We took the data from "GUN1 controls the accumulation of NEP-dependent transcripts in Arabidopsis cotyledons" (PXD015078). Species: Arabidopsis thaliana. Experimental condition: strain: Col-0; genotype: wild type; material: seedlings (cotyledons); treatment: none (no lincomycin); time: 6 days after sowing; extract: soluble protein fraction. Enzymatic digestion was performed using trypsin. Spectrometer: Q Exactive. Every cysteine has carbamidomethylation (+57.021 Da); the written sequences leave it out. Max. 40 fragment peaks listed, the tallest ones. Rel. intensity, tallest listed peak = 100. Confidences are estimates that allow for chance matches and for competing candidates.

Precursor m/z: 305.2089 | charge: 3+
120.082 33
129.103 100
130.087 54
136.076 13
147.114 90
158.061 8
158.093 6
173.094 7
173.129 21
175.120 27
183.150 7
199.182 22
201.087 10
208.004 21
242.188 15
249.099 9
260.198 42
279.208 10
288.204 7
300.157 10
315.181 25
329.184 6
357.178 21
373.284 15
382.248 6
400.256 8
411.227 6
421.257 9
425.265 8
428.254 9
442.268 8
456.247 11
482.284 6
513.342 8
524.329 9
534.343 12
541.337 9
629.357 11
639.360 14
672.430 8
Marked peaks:
y1 +K: 147.11
y2 +I: 260.20
y3 +I: 373.28
y6 +AEV: 672.43
b2 +LK: 242.19
b4 +AE: 442.27
b5 +V: 541.34
y1-18: 129.10
y1-17: 130.09
a5: 513.34
int(AEV): 300.16
int(KAE): 329.18
int(KAEV): 428.25
Ranking:
  LKAEVIIK	firm
Molecular formula: C43H80N10O11
Calculated monoisotopic mass: 912.6008 Da
Precursor error: +4.4 ppm
Protein's organism: Arabidopsis thaliana
Order not shown by the fragments: L1-K2, A3-E4